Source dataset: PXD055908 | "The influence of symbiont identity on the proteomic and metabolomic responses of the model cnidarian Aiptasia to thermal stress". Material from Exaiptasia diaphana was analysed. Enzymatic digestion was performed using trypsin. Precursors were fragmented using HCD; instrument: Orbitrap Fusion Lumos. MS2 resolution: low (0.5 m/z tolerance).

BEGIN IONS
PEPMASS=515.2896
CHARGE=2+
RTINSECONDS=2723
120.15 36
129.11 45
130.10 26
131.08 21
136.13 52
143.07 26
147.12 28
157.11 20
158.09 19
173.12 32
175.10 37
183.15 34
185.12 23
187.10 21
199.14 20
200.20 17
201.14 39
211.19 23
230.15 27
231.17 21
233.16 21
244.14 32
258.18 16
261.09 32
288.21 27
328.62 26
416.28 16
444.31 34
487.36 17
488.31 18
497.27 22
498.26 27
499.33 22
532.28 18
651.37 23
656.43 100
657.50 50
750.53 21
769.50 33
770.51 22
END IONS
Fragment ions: y6+ = 656.43, y6+ isotope = 657.50, y1+ = 175.10, y4+ = 444.31, y7+ = 769.50, b2+ = 261.09, y2+ = 288.21, y6++ = 328.62, a2+ = 233.16, y1-H2O+ = 157.11
Proposed peptides: {"YPLPDGVLR": "98%"}
Formula: C48H76N12O13
Calculated monoisotopic mass: 1028.5655 Da
Share of listed intensity explained: 33%
Cleavages seen: 5 of 8
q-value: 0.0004
Precursor neutral mass: 1028.565 Da